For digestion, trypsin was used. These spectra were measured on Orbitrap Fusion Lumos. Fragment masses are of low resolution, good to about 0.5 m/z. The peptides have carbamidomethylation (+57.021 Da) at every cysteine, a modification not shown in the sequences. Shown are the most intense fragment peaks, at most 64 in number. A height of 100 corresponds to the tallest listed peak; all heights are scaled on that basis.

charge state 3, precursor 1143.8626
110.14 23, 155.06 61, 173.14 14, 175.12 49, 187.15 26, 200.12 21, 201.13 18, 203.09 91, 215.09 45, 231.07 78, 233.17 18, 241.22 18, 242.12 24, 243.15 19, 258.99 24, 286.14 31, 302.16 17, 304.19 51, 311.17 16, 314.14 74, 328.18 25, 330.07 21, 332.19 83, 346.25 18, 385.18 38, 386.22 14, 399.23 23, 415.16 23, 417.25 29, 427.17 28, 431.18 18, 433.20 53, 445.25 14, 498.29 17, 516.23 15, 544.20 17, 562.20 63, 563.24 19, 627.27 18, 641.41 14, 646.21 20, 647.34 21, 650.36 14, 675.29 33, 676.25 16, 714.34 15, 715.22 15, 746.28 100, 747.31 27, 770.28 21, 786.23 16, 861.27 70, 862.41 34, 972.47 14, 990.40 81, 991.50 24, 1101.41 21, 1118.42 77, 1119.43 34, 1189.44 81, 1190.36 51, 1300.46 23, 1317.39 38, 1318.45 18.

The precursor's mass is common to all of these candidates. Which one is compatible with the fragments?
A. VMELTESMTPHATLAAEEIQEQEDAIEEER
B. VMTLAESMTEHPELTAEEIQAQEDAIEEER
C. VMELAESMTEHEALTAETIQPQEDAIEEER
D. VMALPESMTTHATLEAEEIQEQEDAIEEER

Choice B, VMTLAESMTEHPELTAEEIQAQEDAIEEER. The matched b and y ions number 13 for A, 16 for B, 13 for C and 14 for D.

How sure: near certain, 99%
Matched peaks:
110.14	immonium H
175.12	y1
203.09	a2
231.07	b2
286.14	y2-H2O
304.19	y2
314.14	b3-H2O
332.19	b3
415.16	y3-H2O
417.25	a4
427.17	b4-H2O
431.18	y7(2+)
433.20	y3
445.25	b4
498.29	b5-H2O
516.23	b5
544.20	y4-H2O
562.20	y4
563.24	y4 13C
627.27	b6-H2O
675.29	y5
676.25	y5 13C
714.34	b7-H2O
746.28	y6
747.31	y6 13C
861.27	y7
862.41	y7 13C
972.47	y8-H2O or y25(3+)
990.40	y8
991.50	y8 13C
1101.41	y9-NH3
1118.42	y9
1119.43	y9 13C
1189.44	y10
1190.36	y10 13C
1300.46	y11-NH3
1317.39	y11
1318.45	y11 13C